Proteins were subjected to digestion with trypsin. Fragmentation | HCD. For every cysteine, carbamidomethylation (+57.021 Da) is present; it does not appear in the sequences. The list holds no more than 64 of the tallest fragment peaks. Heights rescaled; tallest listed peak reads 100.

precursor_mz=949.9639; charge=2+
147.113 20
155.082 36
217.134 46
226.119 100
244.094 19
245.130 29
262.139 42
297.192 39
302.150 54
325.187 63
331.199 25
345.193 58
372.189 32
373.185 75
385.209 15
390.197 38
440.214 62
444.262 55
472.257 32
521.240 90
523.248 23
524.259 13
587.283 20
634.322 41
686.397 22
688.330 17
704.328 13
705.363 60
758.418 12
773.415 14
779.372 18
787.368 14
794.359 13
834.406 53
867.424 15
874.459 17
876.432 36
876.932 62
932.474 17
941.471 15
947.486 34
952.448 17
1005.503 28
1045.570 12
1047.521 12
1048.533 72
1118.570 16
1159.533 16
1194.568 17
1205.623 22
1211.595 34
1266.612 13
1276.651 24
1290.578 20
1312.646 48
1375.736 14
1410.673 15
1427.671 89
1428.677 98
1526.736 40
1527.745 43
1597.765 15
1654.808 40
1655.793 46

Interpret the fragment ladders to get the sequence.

The precursor at m/z 949.9639, charge 2+, has a neutral mass of 1897.913 Da.

With water plus a proton (19.018) as the starting point, the y ladder from the C-terminus reads:
y1 147.113: +128.095 = K
y2 262.139: +115.026 = D
y3 390.197: +128.058 = Q
y4 521.240: +131.043 = M
y5 634.322: +113.082 = L/I
y6 705.363: +71.041 = A
y7 834.406: +129.043 = E
y8 947.486: +113.080 = L/I
y9 1048.533: +101.047 = T
y10 1211.595: +163.062 = Y
y11 1312.646: +101.051 = T
y12 1427.671: +115.025 = D
y13 1526.736: +99.065 = V
y14 1597.765: +71.029 = A
Subtracting the last y ion from MH+: 301.16 = a stretch of undetermined residues

The b ladder begins at 1.007 (a proton) and is read from the N-terminus:
b2 245.130: +244.123 = a gap that may be F + P, or L/I + M (this step gives no order)
b3 302.150: +57.020 = G
b4 373.185: +71.035 = A
b5 472.257: +99.072 = V
b6 587.283: +115.026 = D
b7 688.330: +101.047 = T
b9 952.448: +264.118 = a gap that may be T + Y (this step gives no order)
b11 1194.568: +242.120 = a gap that may be E + L/I, or K + N, or N + Q (this step gives no order)

Sequence with mass gaps: [gap 244.123]GAVDTYTLEALMQDK. L = Leu or Ile.

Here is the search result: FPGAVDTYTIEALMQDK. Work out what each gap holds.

FP accounts for the 244.123 gap (calc. 244.121).
Whole peptide: calculated 1897.913 Da, measured 1897.913.

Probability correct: 0.99
Fragment matches: 147.11 -> y1; 155.08 -> int. PG; 217.13 -> a2; 226.12 -> int. PGA; 244.09 -> int. QD; 245.13 -> b2; 262.14 -> y2; 302.15 -> b3; 325.19 -> int. PGAV; 345.19 -> a4; 372.19 -> y3-H2O; 373.19 -> b4; 390.20 -> y3; 440.21 -> int. PGAVD; 444.26 -> a5; 472.26 -> b5; 521.24 -> y4; 587.28 -> b6; 634.32 -> y5; 688.33 -> b7; 705.36 -> y6; 834.41 -> y7; 867.42 -> y16-H2O 2+; 876.43 -> y16 2+; 876.93 -> y16 2+ M+1; 947.49 -> y8; 952.45 -> b9; 1047.52 -> b10-H2O; 1048.53 -> y9; 1194.57 -> b11; 1211.60 -> y10; 1312.65 -> y11; 1427.67 -> y12; 1428.68 -> y12 M+1; 1526.74 -> y13; 1527.75 -> y13 M+1; 1597.77 -> y14; 1654.81 -> y15